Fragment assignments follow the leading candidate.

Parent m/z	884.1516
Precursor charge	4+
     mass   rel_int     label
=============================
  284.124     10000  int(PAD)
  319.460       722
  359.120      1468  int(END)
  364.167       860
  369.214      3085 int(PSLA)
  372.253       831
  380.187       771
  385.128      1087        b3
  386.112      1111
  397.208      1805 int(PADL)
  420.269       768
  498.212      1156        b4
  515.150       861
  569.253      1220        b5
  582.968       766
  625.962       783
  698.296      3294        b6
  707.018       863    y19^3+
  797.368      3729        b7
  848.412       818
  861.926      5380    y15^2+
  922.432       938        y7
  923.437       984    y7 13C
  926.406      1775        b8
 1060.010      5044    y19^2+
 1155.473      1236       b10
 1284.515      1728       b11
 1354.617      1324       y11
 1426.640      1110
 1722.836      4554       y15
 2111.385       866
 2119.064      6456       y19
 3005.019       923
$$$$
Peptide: SHC[Carbamidomethyl]IAEVENDEMPADLPSLAADFVESK[Carbamidomethyl]DVC[Carbamidomethyl]K, long shot, 15%; or SHC[Carbamidomethyl]IAEVENDEMPADLPSLAADFVESKDVC[Carbamidomethyl]K[Carbamidomethyl], long shot, 10%; or SHC[Carbamidomethyl]IAEVENDEMPADLPSLAADFVE[Carbamidomethyl]SKDVC[Carbamidomethyl]K, long shot, 10%; or SHC[Carbamidomethyl]IAEVENDEMPADLPSLAADFVESKD[Carbamidomethyl]VC[Carbamidomethyl]K, long shot, 5%
Same sequence; the site is what is uncertain.
Precursor neutral mass: 3532.577 Da

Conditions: Sampled organism(s): Homo sapiens. Sample details: material: cerebrospinal fluid. Digested with trypsin. The instrument was Q Exactive. Note that fragments of known charge are reported as if singly charged.